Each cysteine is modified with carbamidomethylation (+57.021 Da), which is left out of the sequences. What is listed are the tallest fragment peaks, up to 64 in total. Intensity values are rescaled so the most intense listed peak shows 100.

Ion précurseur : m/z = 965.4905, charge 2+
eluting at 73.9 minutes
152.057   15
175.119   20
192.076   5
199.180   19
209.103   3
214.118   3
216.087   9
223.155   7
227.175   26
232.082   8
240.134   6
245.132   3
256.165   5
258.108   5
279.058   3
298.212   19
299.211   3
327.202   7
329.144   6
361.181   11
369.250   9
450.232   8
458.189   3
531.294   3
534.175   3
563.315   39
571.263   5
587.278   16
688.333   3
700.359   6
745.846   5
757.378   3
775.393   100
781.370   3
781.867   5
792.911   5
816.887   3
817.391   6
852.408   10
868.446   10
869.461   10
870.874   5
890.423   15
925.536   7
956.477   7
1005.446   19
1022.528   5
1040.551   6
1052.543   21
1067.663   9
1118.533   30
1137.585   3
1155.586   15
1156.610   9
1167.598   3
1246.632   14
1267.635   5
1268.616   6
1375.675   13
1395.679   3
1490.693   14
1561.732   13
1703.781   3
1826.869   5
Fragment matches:
m/z 175.12: y1
m/z 450.23: y4
m/z 563.32: y5
m/z 775.39: y7
m/z 890.42: y8
m/z 1005.45: y9
m/z 1118.53: y10
m/z 1246.63: y11
m/z 1375.68: y12
m/z 688.33: y12++
m/z 1490.69: y13
m/z 745.85: y13++
m/z 1561.73: y14
m/z 781.37: y14++
m/z 816.89: y15++
m/z 852.41: y16++
m/z 227.18: b2
m/z 298.21: b3
m/z 369.25: b4
m/z 925.54: b9
m/z 1040.55: b10
m/z 1155.59: b11
m/z 757.38: y7-H2O
m/z 1137.59: b11-H2O
m/z 199.18: a2
m/z 956.48: p-H2O++
m/z 214.12: int AAA
m/z 256.17: int LAA
m/z 258.11: int AAD
m/z 327.20: int LAAA
m/z 329.14: int AAAD
m/z 781.87: y14++ isotope
Proposed peptides:
#1 LLAAADEKLDDPDLSSTR (confidence 0.99)
PTMs: none; Calculated monoisotopic mass: 1928.9691 Da; Precursor mass error: -1.4 ppm; Share of listed intensity explained: 68%; Bond coverage: 13 of 17; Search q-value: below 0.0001; Measured neutral mass: 1928.966 Da; Order not fixed by the main ion series: P12-D13, S15-T17

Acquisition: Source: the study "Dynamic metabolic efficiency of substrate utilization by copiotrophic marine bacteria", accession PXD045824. The study's record names Alteromonas macleodii and Ruegeria pomeroyi DSS-3. Protein extracts, tryptic digest; trap and C18 Reprosil-Gold nanoLC column, 190 min formic acid/acetonitrile gradient; Orbitrap Fusion, orbitrap MS1 at 240000 resolution, data-dependent ion-trap MS/MS, label-free. Sample conditions: strain: DSS-3; material: cells; medium: glucose + acetate. Proteolytic enzyme: trypsin. Note that the instrument was Orbitrap Fusion.